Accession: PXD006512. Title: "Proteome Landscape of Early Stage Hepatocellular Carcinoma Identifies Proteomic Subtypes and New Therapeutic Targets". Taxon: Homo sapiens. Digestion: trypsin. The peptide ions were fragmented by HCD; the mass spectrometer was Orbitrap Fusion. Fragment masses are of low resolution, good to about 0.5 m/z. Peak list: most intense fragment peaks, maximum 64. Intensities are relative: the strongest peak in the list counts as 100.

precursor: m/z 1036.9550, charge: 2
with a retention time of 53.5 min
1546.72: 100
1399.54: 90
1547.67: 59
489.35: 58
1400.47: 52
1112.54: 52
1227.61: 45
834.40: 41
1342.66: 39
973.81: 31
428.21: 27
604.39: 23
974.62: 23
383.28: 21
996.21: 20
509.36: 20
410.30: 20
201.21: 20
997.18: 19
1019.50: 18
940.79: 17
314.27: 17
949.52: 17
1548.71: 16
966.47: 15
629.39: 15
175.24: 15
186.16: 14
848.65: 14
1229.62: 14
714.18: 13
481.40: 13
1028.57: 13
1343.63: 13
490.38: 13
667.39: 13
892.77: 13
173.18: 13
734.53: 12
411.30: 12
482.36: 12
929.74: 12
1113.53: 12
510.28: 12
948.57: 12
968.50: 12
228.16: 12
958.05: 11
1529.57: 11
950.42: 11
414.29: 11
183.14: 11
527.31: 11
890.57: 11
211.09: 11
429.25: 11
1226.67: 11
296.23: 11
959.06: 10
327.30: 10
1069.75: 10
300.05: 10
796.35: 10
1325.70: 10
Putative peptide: EALNVFGN[Deamidated]DYDTEDGTGVR
Confidence: high, 90%
Modifications: deamidation on N8
Molecular formula: C87H129N23O36
Error: -0.8 ppm
Matched intensity: 61%
Cleavages seen: 13 of 18
Protein: UDP-glucose 4-epimerase (GALE, Q14376)
Residues the ladder does not order: E1-A2, T12-E13, G15-V18
Fragment ions: 1546.72 [y14], 1399.54 [y13], 1547.67 [y14 isotope], 489.35 [y5], 1400.47 [y13 isotope], 1112.54 [y10], 1227.61 [y11], 834.40 [y8], 1342.66 [y12], 428.21 [b4], 604.39 [y6], 509.36 [b5-H2O], 410.30 [b4-H2O], 201.21 [b2], 314.27 [b3], 949.52 [y9], 175.24 [y1], 1343.63 [y12 isotope], 490.38 [y5 isotope], 173.18 [a2], 1113.53 [y10 isotope], 950.42 [y9 isotope], 414.29 [y4-H2O], 183.14 [b2-H2O], 527.31 [b5], 429.25 [b4 isotope], 296.23 [b3-H2O]